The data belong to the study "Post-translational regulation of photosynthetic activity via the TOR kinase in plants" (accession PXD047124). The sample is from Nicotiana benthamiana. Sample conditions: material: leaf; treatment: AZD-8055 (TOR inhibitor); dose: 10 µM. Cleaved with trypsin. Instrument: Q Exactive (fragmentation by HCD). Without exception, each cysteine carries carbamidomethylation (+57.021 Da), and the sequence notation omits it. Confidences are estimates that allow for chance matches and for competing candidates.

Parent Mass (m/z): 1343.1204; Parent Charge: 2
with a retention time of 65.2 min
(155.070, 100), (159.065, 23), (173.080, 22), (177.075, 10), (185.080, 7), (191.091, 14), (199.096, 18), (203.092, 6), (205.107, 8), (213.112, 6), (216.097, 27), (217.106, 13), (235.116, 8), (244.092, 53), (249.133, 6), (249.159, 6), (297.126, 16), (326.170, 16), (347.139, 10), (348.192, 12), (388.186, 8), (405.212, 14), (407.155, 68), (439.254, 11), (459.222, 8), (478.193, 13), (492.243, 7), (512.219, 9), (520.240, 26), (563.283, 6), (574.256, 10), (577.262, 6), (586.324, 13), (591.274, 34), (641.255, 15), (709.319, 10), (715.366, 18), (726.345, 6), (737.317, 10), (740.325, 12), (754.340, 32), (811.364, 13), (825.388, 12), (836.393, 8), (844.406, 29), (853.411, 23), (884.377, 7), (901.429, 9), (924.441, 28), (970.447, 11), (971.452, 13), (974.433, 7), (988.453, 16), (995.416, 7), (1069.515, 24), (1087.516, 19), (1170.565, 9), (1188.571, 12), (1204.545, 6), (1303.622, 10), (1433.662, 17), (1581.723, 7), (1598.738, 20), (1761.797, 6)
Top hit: DQYIAYVAYPLDLFEEGSVTNMF
How sure: 0.99
Other candidates: none close
Formula: C125H177N25O39S; Monoisotopic mass: 2684.2356 Da; Precursor mass error: -3.5 ppm; Bond coverage: 11 of 22; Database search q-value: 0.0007; Observed mass: 2684.226 Da; Specificity: one end was not made by the enzyme; Stretches of unproven order: D1-Q2, P10-E15, E16-V19, T20-N21, M22-F23
Peak labels: 297.126 y2 +MF, 512.219 y4 +TN, 884.377 y8, 1598.738 y14, 1761.797 y15 +Y, 244.092 b2 +DQ, 407.155 b3 +Y, 520.240 b4 +I, 591.274 b5 +A, 754.340 b6 +Y, 853.411 b7 +V, 924.441 b8 +A, 1087.516 b9 +Y, 995.416 y9-H2O, 1581.723 y14-NH3, 574.256 b5-NH3, 737.317 b6-NH3, 216.097 a2, 492.243 a4, 563.283 a5, 726.345 a6, 326.170 PLD internal, 347.139 TNM internal, 348.192 YIA internal, 405.212 QYI internal, 439.254 PLDL internal, 586.324 PLDLF internal, 715.366 PLDLFE internal